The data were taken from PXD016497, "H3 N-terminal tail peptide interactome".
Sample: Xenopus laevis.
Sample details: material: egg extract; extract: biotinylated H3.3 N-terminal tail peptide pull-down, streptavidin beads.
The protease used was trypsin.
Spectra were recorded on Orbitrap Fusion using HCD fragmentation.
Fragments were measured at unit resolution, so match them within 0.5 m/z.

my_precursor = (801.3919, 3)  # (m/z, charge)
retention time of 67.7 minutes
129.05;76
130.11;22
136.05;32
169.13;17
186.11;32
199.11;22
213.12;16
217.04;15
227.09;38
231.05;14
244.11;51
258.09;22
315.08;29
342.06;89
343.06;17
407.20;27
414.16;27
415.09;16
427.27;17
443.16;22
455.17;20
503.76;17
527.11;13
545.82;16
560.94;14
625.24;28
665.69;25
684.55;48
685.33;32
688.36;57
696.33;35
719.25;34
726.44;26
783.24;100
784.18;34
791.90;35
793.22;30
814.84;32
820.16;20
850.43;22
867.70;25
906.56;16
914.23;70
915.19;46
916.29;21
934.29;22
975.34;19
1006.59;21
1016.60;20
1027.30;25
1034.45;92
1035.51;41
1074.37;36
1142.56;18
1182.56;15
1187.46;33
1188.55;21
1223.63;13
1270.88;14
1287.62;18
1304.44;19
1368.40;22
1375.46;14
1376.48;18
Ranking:
#1 LKGKYDDITPEDIMSAAM(ox)YPK: near certain
Elemental formula: C106H168N24O35S2 | Calculated monoisotopic mass: 2401.1545 Da | Error: -0.3 ppm | Share of listed intensity explained: 45% | Cleavages seen: 11 of 20 | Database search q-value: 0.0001 | Protein's organism: Xenopus laevis | Observed mass: 2401.154 Da | Order taken from the database: L1-K4, Y5-D7, I8-T9, P10-E11, A17-M18, P20-K21
Peaks accounted for: 129.05 [y1-H2O], 136.05 [imm Y], 244.11 [y2], 407.20 [y3], 427.27 [b4], 625.24 [y5], 684.55 [y12^2], 688.36 [b12^2], 696.33 [y6], 726.44 [y13-H2O^2], 783.24 [y7], 784.18 [y7 13C], 791.90 [y14^2], 914.23 [y8], 915.19 [y8 13C], 1027.30 [y9], 1034.45 [b9], 1035.51 [b9 13C], 1142.56 [y10]